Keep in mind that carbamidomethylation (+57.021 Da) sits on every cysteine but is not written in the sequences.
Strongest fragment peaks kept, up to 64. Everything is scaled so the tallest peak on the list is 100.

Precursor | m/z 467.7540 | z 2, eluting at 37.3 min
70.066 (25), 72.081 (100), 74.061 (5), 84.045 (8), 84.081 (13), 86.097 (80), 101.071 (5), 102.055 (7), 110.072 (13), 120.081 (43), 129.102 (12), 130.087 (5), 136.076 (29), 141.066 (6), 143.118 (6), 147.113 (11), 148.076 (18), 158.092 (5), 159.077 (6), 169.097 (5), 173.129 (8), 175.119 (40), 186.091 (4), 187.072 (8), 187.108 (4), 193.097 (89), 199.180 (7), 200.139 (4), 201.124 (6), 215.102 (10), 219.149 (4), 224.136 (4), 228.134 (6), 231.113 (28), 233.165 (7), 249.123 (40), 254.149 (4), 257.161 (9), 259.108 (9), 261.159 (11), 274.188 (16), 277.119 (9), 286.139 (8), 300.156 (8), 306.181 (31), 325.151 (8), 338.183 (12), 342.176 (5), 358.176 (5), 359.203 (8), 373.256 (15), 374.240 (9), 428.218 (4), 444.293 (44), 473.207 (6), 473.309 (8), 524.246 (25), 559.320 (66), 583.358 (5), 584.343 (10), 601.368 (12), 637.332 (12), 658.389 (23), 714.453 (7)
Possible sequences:
1. EFVDAVVR | 0.99
PTMs: none
Formula: C42H67N11O13
Error: +1.6 ppm
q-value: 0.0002
Species: Streptomyces peucetius
Precursor neutral mass: 933.493 Da
Order not shown by the fragments: E1-F2
Peaks accounted for: 72.08 is Imm-V, 84.05 is Imm-E-H2O, 102.06 is a1, 120.08 is Imm-F, 158.09 is y1-NH3, 159.08 is internal-DA-CO, 175.12 is y1, 187.07 is internal-DA, 187.11 is internal-VD-CO, 215.10 is internal-VD, 249.12 is a2, 257.16 is y2-NH3, 259.11 is b2-H2O, 274.19 is y2, 277.12 is b2, 286.14 is internal-VDA, 358.18 is b3-H2O, 373.26 is y3, 444.29 is y4, 473.21 is b4-H2O, 559.32 is y5, 658.39 is y6

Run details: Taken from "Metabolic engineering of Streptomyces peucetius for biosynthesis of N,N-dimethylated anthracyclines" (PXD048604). organism=Streptomyces peucetius subsp. caesius. The proteins were cleaved with trypsin. Instrument: Q Exactive HF, HCD.